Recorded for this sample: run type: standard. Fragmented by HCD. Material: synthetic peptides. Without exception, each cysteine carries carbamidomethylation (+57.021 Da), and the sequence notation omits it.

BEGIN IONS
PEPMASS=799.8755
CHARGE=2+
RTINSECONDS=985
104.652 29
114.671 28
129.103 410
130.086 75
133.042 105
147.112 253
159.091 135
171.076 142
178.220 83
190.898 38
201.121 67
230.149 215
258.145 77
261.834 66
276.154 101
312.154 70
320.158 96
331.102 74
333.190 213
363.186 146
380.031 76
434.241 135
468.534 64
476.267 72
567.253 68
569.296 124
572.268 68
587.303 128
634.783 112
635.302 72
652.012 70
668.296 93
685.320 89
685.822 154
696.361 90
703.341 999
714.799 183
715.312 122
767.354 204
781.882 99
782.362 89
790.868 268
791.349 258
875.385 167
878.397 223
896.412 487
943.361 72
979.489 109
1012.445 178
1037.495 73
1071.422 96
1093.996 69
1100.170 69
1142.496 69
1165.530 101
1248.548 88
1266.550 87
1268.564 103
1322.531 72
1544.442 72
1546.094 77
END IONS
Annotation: 129.103 [y1-H2O] | 130.086 [y1-NH3] | 147.112 [y1] | 159.091 [imm. W] | 201.121 [a2] | 230.149 [internal TK] | 258.145 [internal KE] | 312.154 [b3-H2O] | 333.190 [y2] | 434.241 [y3] | 569.296 [b5-H2O] | 587.303 [b5] | 635.302 [y11++] | 685.320 [y6-H2O] | 685.822 [y12++] | 703.341 [y6] | 790.868 [precursor-H2O++] | 791.349 [precursor-NH3++] | 875.385 [y8] | 878.397 [b8-H2O] | 896.412 [b8] | 1012.445 [y9] | 1165.530 [b11] | 1248.548 [b12-H2O] | 1266.550 [b12]
Match: EVTKEHGDPGDTWK - firm, 99%
Modified residues: none | Theoretical neutral mass: 1597.7372 Da | Matched intensity: 61% | Order not shown by the fragments: E1-V2, K4-E5, G7-D8, P9-D11